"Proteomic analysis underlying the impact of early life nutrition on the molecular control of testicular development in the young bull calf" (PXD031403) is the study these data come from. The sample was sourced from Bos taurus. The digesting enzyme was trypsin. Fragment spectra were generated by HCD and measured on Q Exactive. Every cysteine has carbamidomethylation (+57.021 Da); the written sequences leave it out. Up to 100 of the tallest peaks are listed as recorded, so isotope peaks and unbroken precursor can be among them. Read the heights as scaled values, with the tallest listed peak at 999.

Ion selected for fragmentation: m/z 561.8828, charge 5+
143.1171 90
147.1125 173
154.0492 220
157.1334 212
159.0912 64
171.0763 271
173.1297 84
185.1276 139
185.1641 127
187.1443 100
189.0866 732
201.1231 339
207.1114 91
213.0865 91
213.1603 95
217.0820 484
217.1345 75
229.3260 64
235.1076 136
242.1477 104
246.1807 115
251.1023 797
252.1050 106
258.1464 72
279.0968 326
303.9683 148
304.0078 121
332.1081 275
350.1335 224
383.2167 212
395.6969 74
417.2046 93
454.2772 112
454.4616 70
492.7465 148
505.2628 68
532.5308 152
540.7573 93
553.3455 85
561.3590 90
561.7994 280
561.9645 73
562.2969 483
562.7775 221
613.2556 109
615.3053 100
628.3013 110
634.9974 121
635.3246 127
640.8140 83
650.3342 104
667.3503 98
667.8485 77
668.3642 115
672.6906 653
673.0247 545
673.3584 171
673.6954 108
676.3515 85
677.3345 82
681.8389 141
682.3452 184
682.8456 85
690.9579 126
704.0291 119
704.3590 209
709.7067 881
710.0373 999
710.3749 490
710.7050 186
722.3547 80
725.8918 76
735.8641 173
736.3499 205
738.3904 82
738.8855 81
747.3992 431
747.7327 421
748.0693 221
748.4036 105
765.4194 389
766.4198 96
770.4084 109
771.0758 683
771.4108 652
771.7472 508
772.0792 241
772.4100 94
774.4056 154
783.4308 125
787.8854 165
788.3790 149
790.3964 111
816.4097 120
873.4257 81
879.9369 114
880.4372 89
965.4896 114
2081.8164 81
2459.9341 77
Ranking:
1. SEDYALPSYVDRRDYPLPDVAHVK (99%)
Modified residues: none
Molecular formula: C126H189N33O40
Theoretical neutral mass: 2804.3770 Da
Bonds covered: 12 of 23
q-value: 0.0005
Protein match: Cytochrome c oxidase subunit 4 isoform 1, mitochondrial (COX4I1, P00423)
Position in protein: 30-53
Order not fixed by the main ion series: S1-E2, P7-D11, R12-L17, A21-H22
Matched peaks: y(1)+ 147.1125; a(2)+ 189.0866; b(2)+ 217.0820; y(2)+ 246.1807; b(3)+ 332.1081; int. DYA 350.1335; y(7)++ 383.2167; y(4)+ 454.2772; y(5)+ 553.3455; y(6)+ 668.3642; y(18)+++ 709.7067; y(18)+++ 13C 710.0373; y(18)+++ 13C2 710.3749; y(18)+++ 13C3 710.7050; y(19)+++ 747.3992; y(19)+++ 13C 747.7327; y(19)+++ 13C2 748.0693; y(19)+++ 13C3 748.4036; y(7)+ 765.4194; y(7)+ 13C 766.4198; y(20)+++ 771.0758; y(20)+++ 13C 771.4108; y(20)+++ 13C2 771.7472; y(20)+++ 13C3 772.0792; y(13)++ 783.4308